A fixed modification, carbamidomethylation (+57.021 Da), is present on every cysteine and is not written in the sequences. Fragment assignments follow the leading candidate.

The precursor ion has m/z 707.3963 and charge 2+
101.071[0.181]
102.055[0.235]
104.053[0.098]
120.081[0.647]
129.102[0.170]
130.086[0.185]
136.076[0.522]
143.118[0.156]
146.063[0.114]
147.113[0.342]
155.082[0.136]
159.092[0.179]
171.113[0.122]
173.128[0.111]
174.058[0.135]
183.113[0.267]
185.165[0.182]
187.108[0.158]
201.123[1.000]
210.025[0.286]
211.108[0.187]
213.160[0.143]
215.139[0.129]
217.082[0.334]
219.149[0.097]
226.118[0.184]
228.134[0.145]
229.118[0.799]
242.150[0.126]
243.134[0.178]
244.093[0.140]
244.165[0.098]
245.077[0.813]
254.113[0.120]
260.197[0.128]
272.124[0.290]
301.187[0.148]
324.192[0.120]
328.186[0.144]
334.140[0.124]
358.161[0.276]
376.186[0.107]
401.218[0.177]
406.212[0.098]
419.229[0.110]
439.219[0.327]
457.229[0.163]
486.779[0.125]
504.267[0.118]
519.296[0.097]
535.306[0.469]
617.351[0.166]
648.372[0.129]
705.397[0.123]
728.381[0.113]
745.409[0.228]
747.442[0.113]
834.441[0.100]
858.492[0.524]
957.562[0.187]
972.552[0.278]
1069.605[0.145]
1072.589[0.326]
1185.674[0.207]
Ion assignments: imm. Q 101.071, a1 102.055, y1-H2O 129.102, y1-NH3 130.086, y1 147.113, a2 201.123, b2-H2O 211.108, b2 229.118, y2 260.197, b3-H2O 324.192, int VLD 328.186, int LDE 358.161, b4-H2O 439.219, b4 457.229, y4 504.267, y5 617.351, y6-NH3 728.381, y6 745.409, y7 858.492, y8 957.562, y9 1072.589, y10 1185.674
Peptide call: EVLDVLQLDEIK
Reliability: confident
Formula: C63H108N14O22
Error: +1.3 ppm
Share of listed intensity explained: 43%
Bond coverage: 9 of 11
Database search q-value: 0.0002
Source protein: Glutamate--cysteine ligase (PLOB_00029860, A0ABN8NUW6)
Location: 73-84
Protein's organism: Porites lobata
Precursor neutral mass: 1412.778 Da

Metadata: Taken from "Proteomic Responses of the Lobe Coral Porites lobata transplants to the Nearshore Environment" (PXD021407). This sample is of Porites lobata origin. Conditions of this sample: material: coral fragment; extract: host S9 post-mitochondrial protein fraction, tryptic digest. Enzyme: trypsin. How were the spectra acquired? On Q Exactive, using HCD.